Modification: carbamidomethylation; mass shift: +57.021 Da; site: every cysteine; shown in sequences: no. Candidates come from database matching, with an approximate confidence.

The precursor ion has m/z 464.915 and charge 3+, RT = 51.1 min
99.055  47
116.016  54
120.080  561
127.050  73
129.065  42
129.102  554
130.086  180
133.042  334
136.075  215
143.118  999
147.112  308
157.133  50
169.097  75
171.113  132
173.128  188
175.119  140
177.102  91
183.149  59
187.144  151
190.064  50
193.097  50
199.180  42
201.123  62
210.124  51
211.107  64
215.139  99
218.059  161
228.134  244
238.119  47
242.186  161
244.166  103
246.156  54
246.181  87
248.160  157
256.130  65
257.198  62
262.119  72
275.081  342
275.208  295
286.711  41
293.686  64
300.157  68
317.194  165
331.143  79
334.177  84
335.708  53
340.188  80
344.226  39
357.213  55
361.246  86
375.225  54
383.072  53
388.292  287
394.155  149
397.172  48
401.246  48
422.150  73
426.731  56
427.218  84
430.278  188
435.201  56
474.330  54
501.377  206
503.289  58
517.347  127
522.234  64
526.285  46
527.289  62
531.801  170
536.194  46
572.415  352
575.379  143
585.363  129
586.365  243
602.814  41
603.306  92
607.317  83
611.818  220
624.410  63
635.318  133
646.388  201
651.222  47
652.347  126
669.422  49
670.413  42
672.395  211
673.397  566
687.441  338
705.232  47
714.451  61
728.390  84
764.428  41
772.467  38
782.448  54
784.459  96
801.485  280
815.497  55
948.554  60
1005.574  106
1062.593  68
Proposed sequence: GLCGGFNN(+0.98)AILKK
Estimated confidence: 0.98
Elemental formula: C61H101N17O18S | Intensity explained: 50% | Cleavages seen: 11 of 12 | Neutral mass: 1391.723 Da
What each peak is: immonium F = 120.080, y1-H2O+ = 129.102, y1-NH3+ = 130.086, immonium C(cam) = 133.042, a2+ = 143.118, y1+ = 147.112, b2+ = 171.113, y2-H2O+ = 257.198, GGF internal = 262.119, CGG internal = 275.081, y2+ = 275.208, y5++ = 286.711, N(+0.98)AI internal = 300.157, b3+ = 331.143, y6-NH3++ = 335.708, y6++ = 344.226, y3+ = 388.292, y7++ = 401.246, CGGF internal = 422.150, y4+ = 501.377, y9++ = 503.289, y10++ = 531.801, y5+ = 572.415, y11-NH3++ = 603.306, y11++ = 611.818, y6-NH3+ = 670.413, y6+ = 687.441, y7-NH3+ = 784.459, y7+ = 801.485, y8+ = 948.554, y9+ = 1005.574, y10+ = 1062.593

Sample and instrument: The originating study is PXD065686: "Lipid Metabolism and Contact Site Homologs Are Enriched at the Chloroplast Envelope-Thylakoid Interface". The material is from Lathyrus oleraceus. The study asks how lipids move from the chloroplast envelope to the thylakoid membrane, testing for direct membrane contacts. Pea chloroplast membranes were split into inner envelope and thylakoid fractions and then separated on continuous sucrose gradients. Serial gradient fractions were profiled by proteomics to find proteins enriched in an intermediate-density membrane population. Sample conditions: material: chloroplast membrane fraction; extract: sucrose gradient membrane fraction, in-gel tryptic digest. The proteins underwent trypsin digestion. The data come from Orbitrap Eclipse.